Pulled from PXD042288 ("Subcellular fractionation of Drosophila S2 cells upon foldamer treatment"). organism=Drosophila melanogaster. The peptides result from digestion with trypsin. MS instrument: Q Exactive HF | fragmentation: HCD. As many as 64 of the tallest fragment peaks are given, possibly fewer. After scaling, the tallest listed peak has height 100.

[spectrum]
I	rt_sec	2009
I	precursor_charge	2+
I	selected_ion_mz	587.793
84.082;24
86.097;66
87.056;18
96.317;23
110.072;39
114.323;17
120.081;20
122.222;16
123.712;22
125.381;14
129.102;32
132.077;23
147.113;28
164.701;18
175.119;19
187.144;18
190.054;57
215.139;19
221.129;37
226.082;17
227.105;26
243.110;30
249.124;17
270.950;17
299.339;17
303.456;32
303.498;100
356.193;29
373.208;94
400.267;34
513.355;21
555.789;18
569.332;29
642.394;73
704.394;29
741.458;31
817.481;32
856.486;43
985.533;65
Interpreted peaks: y5 (642.394), L/I immonium (86.097), y8 (985.533), b1 (190.054), y7 (856.486), y3 (400.267), y6 (741.458), K-NH3 immonium (84.082), y4 (513.355), y1 (175.119)
Assignment: [Acetyl]-M[Oxidation]EDVEIKPR - 0.99
PTMs: acetylation on the N-terminus and oxidation on M1 | Molecular formula: C49H83N13O18S | Calculated mass: 1173.5700 Da | Explained intensity: 34% | Cleavages seen: 7 of 8 | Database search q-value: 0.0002 | Source protein: Endoribonuclease Dcr-2 (Dcr-2, A1ZAW0) | Position in protein: 1-9 | Order not shown by the fragments: K7-P8